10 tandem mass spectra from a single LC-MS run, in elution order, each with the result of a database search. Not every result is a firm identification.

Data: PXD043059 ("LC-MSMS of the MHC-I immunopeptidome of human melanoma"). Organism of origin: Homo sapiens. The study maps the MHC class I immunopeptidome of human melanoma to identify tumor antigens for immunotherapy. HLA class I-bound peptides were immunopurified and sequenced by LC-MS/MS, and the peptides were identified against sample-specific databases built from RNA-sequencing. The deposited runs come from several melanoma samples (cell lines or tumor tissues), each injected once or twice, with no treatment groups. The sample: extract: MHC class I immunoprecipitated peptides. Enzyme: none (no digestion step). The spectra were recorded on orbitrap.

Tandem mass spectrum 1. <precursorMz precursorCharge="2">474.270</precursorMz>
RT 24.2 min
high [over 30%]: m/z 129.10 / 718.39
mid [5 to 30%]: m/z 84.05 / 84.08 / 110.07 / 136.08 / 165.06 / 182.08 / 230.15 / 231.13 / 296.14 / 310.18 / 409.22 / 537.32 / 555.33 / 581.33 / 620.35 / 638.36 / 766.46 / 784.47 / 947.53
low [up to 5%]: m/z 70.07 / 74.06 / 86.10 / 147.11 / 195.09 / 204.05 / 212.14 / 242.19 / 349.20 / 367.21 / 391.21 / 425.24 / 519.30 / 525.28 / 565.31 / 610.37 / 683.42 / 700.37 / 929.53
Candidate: TKHGTLKY, probability 80%; alternatively something unlisted, probability 20%
Neutral mass: 946.525 Da
Peak annotations:
y1: 182.08
y2: 310.18
y5: 581.33
y6: 718.39
b2: 230.15
b3: 367.21
b5: 525.28
b6: 638.36
b7: 766.46
b2-H2O: 212.14
b3-H2O: 349.20
b6-H2O: 620.35
a1: 74.06
a6: 610.37
p: 947.53
int. HGT: 296.14
int. HGTL: 409.22
imm. K-NH3: 84.08
imm. L/I: 86.10
imm. H: 110.07
imm. Y: 136.08

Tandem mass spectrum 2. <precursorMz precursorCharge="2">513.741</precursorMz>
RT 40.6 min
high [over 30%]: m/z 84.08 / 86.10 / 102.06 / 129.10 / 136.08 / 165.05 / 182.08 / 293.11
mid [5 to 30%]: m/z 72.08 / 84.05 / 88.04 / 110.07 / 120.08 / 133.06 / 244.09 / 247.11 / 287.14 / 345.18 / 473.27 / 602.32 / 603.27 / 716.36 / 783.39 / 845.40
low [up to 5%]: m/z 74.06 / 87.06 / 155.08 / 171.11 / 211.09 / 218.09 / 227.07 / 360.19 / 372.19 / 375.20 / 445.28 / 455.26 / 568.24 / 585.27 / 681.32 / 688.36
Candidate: DQKSSGIEY, probability 90%
Theoretical neutral mass: 1025.4666 Da | Matched intensity: 65% | Neutral mass: 1025.467 Da
Peak annotations:
y1: 182.08
y7: 783.39
b2: 244.09
b3: 372.19
b6: 603.27
b7: 716.36
b8: 845.40
y2-H2O: 293.11
b2-NH3: 227.07
a1: 88.04
a7: 688.36
int. GI: 171.11
int. SSGI: 345.18
int. KSSG: 360.19
imm. E-H2O: 84.05
imm. K-NH3: 84.08
imm. L/I: 86.10
imm. E: 102.06
imm. Y: 136.08

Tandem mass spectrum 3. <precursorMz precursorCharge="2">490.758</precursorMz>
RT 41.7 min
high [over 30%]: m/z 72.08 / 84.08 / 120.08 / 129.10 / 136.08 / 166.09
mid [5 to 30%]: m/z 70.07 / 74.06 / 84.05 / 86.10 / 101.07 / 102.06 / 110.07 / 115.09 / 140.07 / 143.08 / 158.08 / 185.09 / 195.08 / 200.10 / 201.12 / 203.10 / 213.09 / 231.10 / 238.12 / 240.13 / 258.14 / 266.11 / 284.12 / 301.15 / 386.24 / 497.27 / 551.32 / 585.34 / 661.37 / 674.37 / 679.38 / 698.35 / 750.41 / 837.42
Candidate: ETAQKTGVF, probability 95%
Theoretical neutral mass: 979.4975 Da | Matched intensity: 65% | Neutral mass: 979.501 Da
Peak annotations:
y1: 166.09
y5: 551.32
y6: 679.38
y7: 750.41
b2: 231.10
y6-H2O: 661.37
b2-H2O: 213.09
b3-H2O: 284.12
b7-H2O: 698.35
a1: 102.06
a2: 203.10
int. AQ: 200.10
int. TGV-H2O: 240.13
int. TGV: 258.14
int. TAQ: 301.15
int. KTGV: 386.24
imm. V: 72.08
imm. T: 74.06
imm. E-H2O: 84.05
imm. K-NH3: 84.08
imm. Q: 101.07
imm. F: 120.08

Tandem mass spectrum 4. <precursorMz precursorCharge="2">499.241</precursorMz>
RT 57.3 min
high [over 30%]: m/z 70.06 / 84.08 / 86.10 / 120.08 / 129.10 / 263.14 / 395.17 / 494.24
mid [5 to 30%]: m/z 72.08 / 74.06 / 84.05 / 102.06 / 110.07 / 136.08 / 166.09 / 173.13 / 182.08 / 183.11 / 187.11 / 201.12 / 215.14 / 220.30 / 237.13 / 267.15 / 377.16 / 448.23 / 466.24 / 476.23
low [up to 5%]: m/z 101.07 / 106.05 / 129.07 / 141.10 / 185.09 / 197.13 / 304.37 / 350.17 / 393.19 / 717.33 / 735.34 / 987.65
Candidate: EQHVPGSPF, probability 90%
Theoretical neutral mass: 996.4665 Da | Matched intensity: 53% | Neutral mass: 996.467 Da
Peak annotations:
y1: 166.09
y2: 263.14
y3: 350.17
b3: 395.17
b4: 494.24
b7: 735.34
b3-H2O: 377.16
b4-H2O: 476.23
b7-H2O: 717.33
a1: 102.06
a4: 466.24
int. SP: 185.09
int. VP: 197.13
int. HV: 237.13
imm. V: 72.08
imm. E-H2O: 84.05
imm. Q: 101.07
imm. H: 110.07
imm. F: 120.08

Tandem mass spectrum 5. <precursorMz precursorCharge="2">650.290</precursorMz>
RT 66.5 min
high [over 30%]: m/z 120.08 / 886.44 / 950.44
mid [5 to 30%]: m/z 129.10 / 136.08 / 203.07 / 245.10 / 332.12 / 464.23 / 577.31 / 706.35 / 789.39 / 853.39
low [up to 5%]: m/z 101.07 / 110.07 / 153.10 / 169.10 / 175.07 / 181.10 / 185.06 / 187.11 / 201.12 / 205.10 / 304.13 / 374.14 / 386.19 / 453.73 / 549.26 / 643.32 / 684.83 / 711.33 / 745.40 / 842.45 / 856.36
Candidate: unknown
Neutral mass: 1298.565 Da

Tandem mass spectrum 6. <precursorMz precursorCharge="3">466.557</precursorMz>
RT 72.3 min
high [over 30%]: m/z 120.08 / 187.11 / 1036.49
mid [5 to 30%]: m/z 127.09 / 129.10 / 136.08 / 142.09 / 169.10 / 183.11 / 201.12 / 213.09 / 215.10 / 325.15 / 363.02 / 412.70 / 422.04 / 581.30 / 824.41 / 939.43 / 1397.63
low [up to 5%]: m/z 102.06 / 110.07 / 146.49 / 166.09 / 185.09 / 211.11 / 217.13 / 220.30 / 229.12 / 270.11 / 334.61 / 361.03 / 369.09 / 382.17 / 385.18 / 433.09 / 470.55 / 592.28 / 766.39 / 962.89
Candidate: DVFPDGWDKRY, probability 95%
Theoretical neutral mass: 1396.6412 Da | Matched intensity: 68% | Neutral mass: 1396.649 Da
Peak annotations:
y4: 581.30
y6: 824.41
y6(2+): 412.70
y7: 939.43
y8: 1036.49
y9(2+): 592.28
b2: 215.10
a2: 187.11
int. PD-CO: 185.09
int. PD: 213.09
int. PDG: 270.11
imm. F: 120.08
imm. Y: 136.08

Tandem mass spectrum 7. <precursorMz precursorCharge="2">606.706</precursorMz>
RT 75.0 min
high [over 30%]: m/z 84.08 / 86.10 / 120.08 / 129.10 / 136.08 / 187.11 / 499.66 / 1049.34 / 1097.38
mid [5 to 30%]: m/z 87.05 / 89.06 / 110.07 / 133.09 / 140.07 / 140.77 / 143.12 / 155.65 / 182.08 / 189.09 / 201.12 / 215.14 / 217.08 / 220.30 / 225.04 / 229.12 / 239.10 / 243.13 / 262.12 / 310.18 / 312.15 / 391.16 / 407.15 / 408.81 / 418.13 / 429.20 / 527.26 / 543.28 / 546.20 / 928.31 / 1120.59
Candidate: unassigned
Neutral mass: 1211.397 Da

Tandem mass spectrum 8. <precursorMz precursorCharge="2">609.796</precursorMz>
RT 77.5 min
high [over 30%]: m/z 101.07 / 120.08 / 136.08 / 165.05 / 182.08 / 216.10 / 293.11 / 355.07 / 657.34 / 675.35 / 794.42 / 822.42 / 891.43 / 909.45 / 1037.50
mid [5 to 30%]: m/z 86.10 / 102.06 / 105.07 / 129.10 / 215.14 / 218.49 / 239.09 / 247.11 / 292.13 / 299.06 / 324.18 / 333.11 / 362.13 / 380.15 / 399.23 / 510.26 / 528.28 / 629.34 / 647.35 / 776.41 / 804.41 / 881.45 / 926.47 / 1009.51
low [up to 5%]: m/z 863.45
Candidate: ELREFFSQY, probability 98%
Theoretical neutral mass: 1217.5717 Da | Matched intensity: 82% | Neutral mass: 1217.577 Da
Peak annotations:
y1: 182.08
b3: 399.23
b4: 528.28
b5: 675.35
b6: 822.42
b7: 909.45
b8: 1037.50
y2-H2O: 292.13
y2-NH3: 293.11
y3-NH3: 380.15
b4-H2O: 510.26
b5-H2O: 657.34
b6-H2O: 804.41
b7-H2O: 891.43
a1: 102.06
a2: 215.14
a5: 647.35
a6: 794.42
a7: 881.45
a8: 1009.51
int. SQ: 216.10
imm. L/I: 86.10
imm. Q: 101.07
imm. F: 120.08
imm. Y: 136.08

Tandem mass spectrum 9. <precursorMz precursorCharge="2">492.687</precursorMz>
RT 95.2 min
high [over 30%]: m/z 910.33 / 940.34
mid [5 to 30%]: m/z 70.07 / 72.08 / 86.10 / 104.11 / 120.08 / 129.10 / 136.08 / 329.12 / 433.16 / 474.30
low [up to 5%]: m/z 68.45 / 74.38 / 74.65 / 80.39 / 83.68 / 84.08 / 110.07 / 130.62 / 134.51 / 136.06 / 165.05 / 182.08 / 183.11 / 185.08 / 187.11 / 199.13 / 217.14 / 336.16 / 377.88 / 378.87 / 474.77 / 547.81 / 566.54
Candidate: no confident match
Neutral mass: 983.359 Da

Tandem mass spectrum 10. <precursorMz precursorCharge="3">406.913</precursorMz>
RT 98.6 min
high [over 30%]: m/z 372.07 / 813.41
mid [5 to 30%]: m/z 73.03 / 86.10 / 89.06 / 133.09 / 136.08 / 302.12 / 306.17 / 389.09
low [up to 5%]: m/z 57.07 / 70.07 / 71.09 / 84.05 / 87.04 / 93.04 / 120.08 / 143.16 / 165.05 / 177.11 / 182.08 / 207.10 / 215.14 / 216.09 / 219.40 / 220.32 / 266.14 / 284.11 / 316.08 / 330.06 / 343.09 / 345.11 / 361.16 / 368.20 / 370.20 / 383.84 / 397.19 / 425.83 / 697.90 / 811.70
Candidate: unidentified
Neutral mass: 1217.717 Da